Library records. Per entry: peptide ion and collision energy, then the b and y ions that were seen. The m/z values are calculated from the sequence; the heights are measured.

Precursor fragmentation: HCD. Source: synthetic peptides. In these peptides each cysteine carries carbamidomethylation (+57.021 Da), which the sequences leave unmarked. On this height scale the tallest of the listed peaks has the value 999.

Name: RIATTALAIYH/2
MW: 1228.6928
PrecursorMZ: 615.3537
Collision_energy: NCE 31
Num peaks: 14
156.0768 999 y1
307.6847 10 b6(2+)
319.1401 579 y2
364.2267 80 b7(2+)
399.7452 150 b8(2+)
432.2242 60 y3
456.2873 30 b9(2+)
503.2613 30 y4
614.3621 70 b6
616.3453 20 y5
727.4461 100 b7
798.4832 370 b8
911.5673 529 b9
1074.6306 480 b10

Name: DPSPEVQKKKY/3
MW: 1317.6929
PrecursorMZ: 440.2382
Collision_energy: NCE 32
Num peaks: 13
182.0812 110 y1
213.0870 290 b2
300.1190 50 b3
310.1761 180 y2
397.2502 140 y6(2+)
438.2711 110 y3
461.7715 130 y7(2+)
510.2979 999 y8(2+)
553.8138 490 y9(2+)
566.3661 110 y4
694.4246 120 y5
793.4930 140 y6
922.5356 120 y7

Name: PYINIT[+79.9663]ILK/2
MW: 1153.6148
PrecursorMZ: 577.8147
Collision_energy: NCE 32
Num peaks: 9
147.1128 250 y1
260.1969 210 y2
261.1234 999 b2
373.2809 110 y3
374.2074 150 b3
488.2504 90 b4
601.3344 50 b5
894.5060 350 y7
1057.5693 200 y8

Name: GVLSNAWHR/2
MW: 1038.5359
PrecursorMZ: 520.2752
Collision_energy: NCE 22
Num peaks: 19
157.0972 160 b2
175.1190 120 y1
270.1812 160 b3
312.1779 140 y2
342.1722 30 y5(2+)
357.2133 70 b4
385.6883 220 y6(2+)
433.2194 30 b8(2+)
442.2303 999 y7(2+)
471.2562 10 b5
491.7645 50 y8(2+)
498.2572 170 y3
542.2933 40 b6
569.2943 130 y4
683.3372 170 y5
728.3726 20 b7
770.3693 380 y6
865.4315 70 b8
883.4533 200 y7

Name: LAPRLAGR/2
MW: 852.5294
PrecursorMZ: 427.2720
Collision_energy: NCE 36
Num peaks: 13
175.1190 482 y1
185.1284 362 b2
232.1404 103 y2
286.6850 52 y5(2+)
303.1775 207 y3
335.2114 999 y6(2+)
370.7299 413 y7(2+)
416.2616 758 y4
438.2823 224 b4
551.3664 52 b5
622.4035 69 b6
669.4155 86 y6
679.4250 224 b7

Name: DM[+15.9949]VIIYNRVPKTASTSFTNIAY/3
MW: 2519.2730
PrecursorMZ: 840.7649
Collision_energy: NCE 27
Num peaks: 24
182.0812 247 y1
253.1183 290 y2
263.0696 247 b2
362.1380 279 b3
366.2024 21 y3
475.2221 172 b4
511.2604 32 b8(2+)
560.7946 32 b9(2+)
588.3062 97 b5
750.3907 21 y14(2+)
751.3695 75 b6
853.4507 54 b15(2+)
896.9667 193 b16(2+)
966.9943 32 y17(2+)
970.5009 161 b17(2+)
1021.0248 150 b18(2+)
1021.5135 161 b8
1023.5364 32 y18(2+)
1078.0463 999 b19(2+)
1080.0784 43 y19(2+)
1120.5819 301 b9
1129.6127 21 y20(2+)
1134.5883 97 b20(2+)
1170.1068 43 b21(2+)

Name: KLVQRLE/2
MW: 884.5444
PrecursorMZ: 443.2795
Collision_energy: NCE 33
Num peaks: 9
148.0604 20 y1
242.1863 60 b2
261.1445 20 y2
313.2108 20 b5(2+)
341.2547 20 b3
417.2456 60 y3
545.3042 270 y4
644.3726 999 y5
757.4567 849 y6

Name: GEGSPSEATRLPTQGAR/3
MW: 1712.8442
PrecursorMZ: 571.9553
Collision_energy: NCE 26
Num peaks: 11
187.0713 170 b2
244.0928 40 b3
331.1248 80 b4
500.2883 20 y9(2+)
535.8069 50 y10(2+)
600.3282 30 y11(2+)
629.3365 20 y6
643.8442 80 y12(2+)
692.3706 999 y13(2+)
735.8866 80 y14(2+)
764.3973 729 y15(2+)

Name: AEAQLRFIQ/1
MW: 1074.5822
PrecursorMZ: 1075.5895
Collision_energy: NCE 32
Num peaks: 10
147.0764 60 y1
201.0870 150 b2
272.1241 110 b3
400.1827 310 b4
513.2667 130 b5
563.3300 110 y4
669.3679 400 b6
816.4363 130 b7
875.5098 999 y7
929.5203 370 b8

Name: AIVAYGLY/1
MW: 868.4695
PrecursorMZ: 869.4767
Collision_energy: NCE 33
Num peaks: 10
182.0812 110 y1
185.1284 450 b2
284.1969 999 b3
295.1652 160 y2
352.1867 50 y3
355.2340 609 b4
515.2500 70 y4
518.2973 70 b5
575.3188 230 b6
688.4028 30 b7

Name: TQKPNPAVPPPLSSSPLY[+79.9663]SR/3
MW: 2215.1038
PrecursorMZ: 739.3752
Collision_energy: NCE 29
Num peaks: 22
230.1135 30 b2
358.1624 40 y5(2+)
369.2007 60 b7(2+)
418.7349 30 b8(2+)
467.2613 30 b9(2+)
515.7877 20 b10(2+)
593.7788 50 y10(2+)
620.8561 20 b12(2+)
642.3052 260 y11(2+)
666.3569 30 b6
690.8316 999 y12(2+)
715.3174 140 y5
737.3940 50 b7
802.3495 40 y6
836.4625 460 b8
889.3815 50 y7
933.5153 10 b9
976.4136 90 y8
1089.4976 30 y9
1186.5504 120 y10
1283.6031 80 y11
1380.6559 70 y12

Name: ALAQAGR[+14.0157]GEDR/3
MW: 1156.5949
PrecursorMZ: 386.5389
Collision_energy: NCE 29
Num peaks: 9
175.1190 250 y1
185.1284 150 b2
290.1459 50 y2
352.1777 30 y6(2+)
387.6963 130 y7(2+)
451.7256 170 y8(2+)
476.2100 60 y4
487.2441 999 y9(2+)
543.7861 120 y10(2+)

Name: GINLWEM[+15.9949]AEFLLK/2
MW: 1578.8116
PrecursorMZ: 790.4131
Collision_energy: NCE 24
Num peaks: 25
147.1128 160 y1
171.1128 130 b2
260.1969 150 y2
285.1557 829 b3
373.2809 120 y3
398.2398 360 b4
520.3494 140 y4
584.3191 170 b5
591.7968 150 y9(2+)
648.3389 90 y10(2+)
649.3920 80 y5
705.3603 200 y11(2+)
713.3617 50 b6
720.4291 110 y6
860.3971 30 b7
867.4645 230 y7
931.4342 20 b8
996.5070 819 y8
1060.4768 50 b9
1182.5863 999 y9
1207.5452 40 b10
1295.6704 190 y10
1320.6293 50 b11
1409.7134 70 y11
1433.7134 40 b12

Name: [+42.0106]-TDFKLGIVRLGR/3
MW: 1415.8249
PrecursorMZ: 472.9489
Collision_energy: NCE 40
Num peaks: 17
175.1190 220 y1
232.1404 40 y2
251.1664 10 y4(2+)
259.0925 10 b2
300.7007 30 y5(2+)
345.2245 100 y3
357.2427 20 y6(2+)
385.7534 410 y7(2+)
442.2954 999 y8(2+)
501.3256 20 y4
506.3429 609 y9(2+)
579.8771 340 y10(2+)
600.3940 40 y5
637.3906 170 y11(2+)
647.3399 10 b5
770.4995 70 y7
883.5836 50 y8